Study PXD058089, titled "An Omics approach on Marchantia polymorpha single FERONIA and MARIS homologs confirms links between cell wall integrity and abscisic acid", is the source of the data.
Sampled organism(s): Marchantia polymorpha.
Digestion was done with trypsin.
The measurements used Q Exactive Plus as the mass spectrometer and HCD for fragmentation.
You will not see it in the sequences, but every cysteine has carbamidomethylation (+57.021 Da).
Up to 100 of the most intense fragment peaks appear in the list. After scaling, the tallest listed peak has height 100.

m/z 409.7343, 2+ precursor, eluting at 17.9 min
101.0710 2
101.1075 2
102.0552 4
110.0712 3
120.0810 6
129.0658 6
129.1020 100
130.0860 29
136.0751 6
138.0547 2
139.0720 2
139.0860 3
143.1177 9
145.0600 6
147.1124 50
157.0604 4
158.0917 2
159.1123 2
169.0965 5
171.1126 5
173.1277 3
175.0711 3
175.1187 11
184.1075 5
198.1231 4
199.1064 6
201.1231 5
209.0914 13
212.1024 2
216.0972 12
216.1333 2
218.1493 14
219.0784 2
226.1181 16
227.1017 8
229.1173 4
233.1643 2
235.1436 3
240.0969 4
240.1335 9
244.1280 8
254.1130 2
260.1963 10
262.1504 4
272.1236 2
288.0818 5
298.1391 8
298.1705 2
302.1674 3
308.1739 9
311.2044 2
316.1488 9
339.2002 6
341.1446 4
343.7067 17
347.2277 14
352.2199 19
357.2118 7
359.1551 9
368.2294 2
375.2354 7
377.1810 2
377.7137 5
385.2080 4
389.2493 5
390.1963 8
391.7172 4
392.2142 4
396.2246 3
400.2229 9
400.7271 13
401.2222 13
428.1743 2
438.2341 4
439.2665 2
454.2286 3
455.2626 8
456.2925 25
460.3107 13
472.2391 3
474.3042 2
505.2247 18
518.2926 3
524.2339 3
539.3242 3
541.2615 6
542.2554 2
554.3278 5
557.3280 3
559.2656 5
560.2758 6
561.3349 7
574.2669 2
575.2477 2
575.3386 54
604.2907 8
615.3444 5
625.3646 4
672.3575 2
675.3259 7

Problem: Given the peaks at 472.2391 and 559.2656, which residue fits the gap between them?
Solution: gap=87.0265; residue=serine (S); residue mass=87.0320

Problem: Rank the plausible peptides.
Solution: DKDLSLK (prob. 99%)

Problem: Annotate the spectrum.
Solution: 101.1075 imm K; 129.1020 y(1)-18; 130.0860 y(1)-17; 147.1124 y(1); 216.1333 a(2); 226.1181 b(2)-18; 227.1017 b(2)-17; 244.1280 b(2); 260.1963 y(2); 298.1391 internal DLS-18; 316.1488 internal DLS; 341.1446 b(3)-18; 343.7067 y(6)-17^2; 347.2277 y(3); 352.2199 y(6)^2; 357.2118 internal KDL; 359.1551 b(3); 400.7271 parent-18^2; 401.2222 parent-17^2; 454.2286 b(4)-18; 460.3107 y(4); 472.2391 b(4); 541.2615 b(5)-18; 557.3280 y(5)-18; 559.2656 b(5); 575.3386 y(5); 672.3575 b(6)

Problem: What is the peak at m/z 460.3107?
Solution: At m/z 460.3107: y(4), corresponding to the last 4 residues (LSLK), charge 1+.